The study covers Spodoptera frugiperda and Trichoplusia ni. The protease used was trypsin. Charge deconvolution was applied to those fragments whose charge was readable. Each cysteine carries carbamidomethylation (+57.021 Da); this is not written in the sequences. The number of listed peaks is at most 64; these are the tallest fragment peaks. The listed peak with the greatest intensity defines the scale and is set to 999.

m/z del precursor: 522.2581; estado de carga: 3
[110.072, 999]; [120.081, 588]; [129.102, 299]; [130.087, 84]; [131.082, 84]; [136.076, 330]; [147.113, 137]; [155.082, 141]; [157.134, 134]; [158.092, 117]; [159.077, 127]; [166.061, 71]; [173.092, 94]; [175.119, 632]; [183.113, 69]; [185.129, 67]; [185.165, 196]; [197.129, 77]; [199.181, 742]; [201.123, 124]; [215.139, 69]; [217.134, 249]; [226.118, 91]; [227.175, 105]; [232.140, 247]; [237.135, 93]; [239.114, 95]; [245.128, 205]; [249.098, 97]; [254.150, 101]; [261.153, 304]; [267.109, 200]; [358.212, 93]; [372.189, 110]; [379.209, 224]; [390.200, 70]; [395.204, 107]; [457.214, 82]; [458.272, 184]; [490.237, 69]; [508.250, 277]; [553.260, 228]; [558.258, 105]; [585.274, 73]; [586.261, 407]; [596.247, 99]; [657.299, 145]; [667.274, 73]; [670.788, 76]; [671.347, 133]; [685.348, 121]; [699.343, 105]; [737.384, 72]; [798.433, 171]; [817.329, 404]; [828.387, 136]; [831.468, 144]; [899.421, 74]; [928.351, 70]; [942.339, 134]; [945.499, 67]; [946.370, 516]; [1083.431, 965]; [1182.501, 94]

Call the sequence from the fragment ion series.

A neutral mass of 1563.752 Da follows from the precursor at m/z 522.2581 with charge 3+.

y series, C-terminal end first, starting from the mass of water plus a proton (19.018):
y1 147.113: +128.095 = K
y2 261.153: +114.040 = N
y3 390.200: +129.047 = E
y4 553.260: +163.060 = Y
y6 737.384: +184.124 = perhaps A + L/I (order unknown)
What is left from the last y ion to MH+: 827.38 = a stretch that the mass alone does not identify

Starting from a proton (1.007), the b series reads from the N-terminus:
b(n) 457.214: +456.207 = a stretch that the mass alone does not identify
b(n) 586.261: +129.047 = E
b(n) 699.343: +113.082 = L/I
b(n) 828.387: +129.044 = E
b(n) 899.421: +71.034 = A

Across the two ladders, b 899.421 to the complement of y 553.260: 113.09 = L/I

The steps fix [456.207]ELEALYENK, where a mass stands for residues that they leave open. L is written for L/I.

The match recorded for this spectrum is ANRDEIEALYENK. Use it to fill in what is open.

ANRD accounts for the 456.207 gap (calc. 456.208).
Whole peptide: calculated 1563.753 Da, measured 1563.752.

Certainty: very strong, 99%
Ions assigned: y1-H2O at 129.102, y1-NH3 at 130.087, y2 2+ at 131.082, Y immonium at 136.076, y1 at 147.113, a2 at 158.092, y2 at 261.153, y3-H2O at 372.189, y3 at 390.200, b4 at 457.214, y4 at 553.260, b5 at 586.261, a6 at 671.347, b6 at 699.343, y6 at 737.384, b7 at 828.387, b8 at 899.421